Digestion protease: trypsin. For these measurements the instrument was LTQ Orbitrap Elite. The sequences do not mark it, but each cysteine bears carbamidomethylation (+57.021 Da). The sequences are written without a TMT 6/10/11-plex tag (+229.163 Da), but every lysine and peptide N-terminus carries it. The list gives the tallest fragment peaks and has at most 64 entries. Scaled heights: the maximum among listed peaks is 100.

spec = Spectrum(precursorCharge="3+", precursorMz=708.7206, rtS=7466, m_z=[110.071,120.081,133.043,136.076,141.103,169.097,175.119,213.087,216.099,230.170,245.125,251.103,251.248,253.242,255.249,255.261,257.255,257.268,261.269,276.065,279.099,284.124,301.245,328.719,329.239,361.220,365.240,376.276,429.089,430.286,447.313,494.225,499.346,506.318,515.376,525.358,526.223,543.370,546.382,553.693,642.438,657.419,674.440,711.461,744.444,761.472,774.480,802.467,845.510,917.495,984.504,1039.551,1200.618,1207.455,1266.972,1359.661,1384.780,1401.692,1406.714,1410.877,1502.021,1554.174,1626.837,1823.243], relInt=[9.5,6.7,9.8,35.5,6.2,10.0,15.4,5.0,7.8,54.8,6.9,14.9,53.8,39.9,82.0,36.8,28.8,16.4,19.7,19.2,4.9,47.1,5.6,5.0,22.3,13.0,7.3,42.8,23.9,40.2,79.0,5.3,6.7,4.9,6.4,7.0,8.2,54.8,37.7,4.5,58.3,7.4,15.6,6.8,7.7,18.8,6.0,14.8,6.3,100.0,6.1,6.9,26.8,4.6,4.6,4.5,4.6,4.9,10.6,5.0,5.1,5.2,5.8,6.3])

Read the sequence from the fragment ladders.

Precursor (3+) at m/z 708.7206: neutral mass 2123.140 Da.

For the y series, read from the C-terminus and start from water plus a proton (19.018):
y1 376.276: +357.258 = K(+229.16)
y2 447.313: +71.037 = A
y3 546.382: +99.069 = V
y4 674.440: +128.058 = Q
y5 761.472: +87.032 = S
Last y ion to MH+: 1362.68 = a stretch that the mass alone does not identify

From the N-terminus, the b series, with one proton (1.007) as its origin:
b1 329.239: +328.232 = V with the terminal +229.16
b2 430.286: +101.047 = T
b3 543.370: +113.084 = L/I
b4 642.438: +99.068 = V
b5 802.467: +160.029 = C(+57.02)
b6 917.495: +115.028 = D
b 1200.618: +283.123 = maybe P + W; order not shown

Given the precursor mass, the b ion at 1200.618 and the y ion at 761.472 break bonds that are 163.06 apart: Y

Together the steps give VTLVCD<283.123>YSQVAK, with each open stretch written as its mass. L stands for leucine or isoleucine, which have the same mass.

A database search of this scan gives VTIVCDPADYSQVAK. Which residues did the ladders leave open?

283.123 Da is PAD, whose residues add up to 283.117.
Its calculated mass is 2123.134 Da, and the precursor gives 2123.140.

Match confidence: very high, 99%
Peak identities:
* 133.043 = Imm-C(cam)
* 136.076 = Imm-Y
* 141.103 = PA-CO internal
* 169.097 = PA internal
* 213.087 = DP internal
* 216.099 = SQ internal
* 230.170 = cleaved tag
* 251.103 = YS internal
* 276.065 = CD internal
* 279.099 = DY internal
* 284.124 = DPA internal
* 301.245 = a1
* 329.239 = b1
* 376.276 = y1
* 430.286 = b2
* 447.313 = y2
* 515.376 = a3
* 525.358 = b3-H2O
* 543.370 = b3
* 546.382 = y3
* 642.438 = b4
* 657.419 = y4-NH3
* 674.440 = y4
* 744.444 = y5-NH3
* 761.472 = y5
* 802.467 = b5
* 917.495 = b6
* 1200.618 = b9